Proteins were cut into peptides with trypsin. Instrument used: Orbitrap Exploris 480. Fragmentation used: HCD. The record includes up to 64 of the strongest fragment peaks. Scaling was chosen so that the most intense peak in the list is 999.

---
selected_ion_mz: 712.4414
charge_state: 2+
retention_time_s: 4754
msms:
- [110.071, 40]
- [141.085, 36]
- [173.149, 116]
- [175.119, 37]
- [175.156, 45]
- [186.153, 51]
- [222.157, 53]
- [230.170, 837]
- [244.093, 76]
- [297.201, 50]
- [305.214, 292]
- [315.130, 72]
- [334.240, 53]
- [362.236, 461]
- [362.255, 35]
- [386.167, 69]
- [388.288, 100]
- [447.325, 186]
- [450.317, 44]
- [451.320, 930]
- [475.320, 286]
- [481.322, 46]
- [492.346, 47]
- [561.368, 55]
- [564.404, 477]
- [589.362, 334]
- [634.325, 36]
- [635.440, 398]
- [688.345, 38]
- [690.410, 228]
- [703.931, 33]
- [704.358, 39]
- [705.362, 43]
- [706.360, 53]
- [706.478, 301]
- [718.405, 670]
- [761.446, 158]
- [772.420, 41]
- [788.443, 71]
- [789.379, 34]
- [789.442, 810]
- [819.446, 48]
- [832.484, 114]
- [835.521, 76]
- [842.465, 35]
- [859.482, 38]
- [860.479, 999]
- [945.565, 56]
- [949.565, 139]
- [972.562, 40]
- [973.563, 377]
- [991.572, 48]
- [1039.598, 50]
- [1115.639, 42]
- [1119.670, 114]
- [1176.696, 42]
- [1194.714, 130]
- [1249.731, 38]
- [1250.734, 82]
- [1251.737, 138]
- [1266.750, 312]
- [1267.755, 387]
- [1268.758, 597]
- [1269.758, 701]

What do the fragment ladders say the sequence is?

Precursor (2+) at m/z 712.4414: neutral mass 1422.868 Da.

From a start of water plus a proton (19.018), the y ions read from the C-terminal end:
y1 451.320: +432.302 = K(+304.21)
y2 564.404: +113.084 = L/I
y3 635.440: +71.036 = A
y4 706.478: +71.038 = A
y5 835.521: +129.043 = E
y6 949.565: +114.044 = N
Intact peptide (MH+) less the final y ion: 474.31 = perhaps A + V, or G + L/I, after taking off the terminal +304.21 (order unknown)

Take a proton (1.007) as the start and read the b series from the N-terminus:
b1 362.236: +361.229 = G with the terminal +304.21
b2 475.320: +113.084 = L/I
b3 589.362: +114.042 = N
b4 718.405: +129.043 = E
b5 789.442: +71.037 = A
b6 860.479: +71.037 = A
b7 973.563: +113.084 = L/I
End of the b ladder to MH+ - H2O: 432.30 = K(+304.21)

Peptide: (tmtpro)-GLNEAAIK(tmtpro) | calculated mass: 1422.869 Da. The steps do not tell L from I, so the letters chosen there are not shown by the ladders.

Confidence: 0.99
Fragment annotation:
- 451.320: y1
- 564.404: y2
- 635.440: y3
- 706.478: y4
- 835.521: y5
- 949.565: y6
- 362.236: b1
- 475.320: b2
- 589.362: b3
- 718.405: b4
- 789.442: b5
- 860.479: b6
- 973.563: b7
- 772.420: b5-NH3
- 842.465: b6-H2O
- 334.240: a1
- 447.325: a2
- 561.368: a3
- 690.410: a4
- 761.446: a5
- 832.484: a6
- 945.565: a7
- 703.931: precursor-NH3²⁺
- 244.093: internal NE
- 315.130: internal NEA
- 386.167: internal NEAA
- 305.214: cleaved tag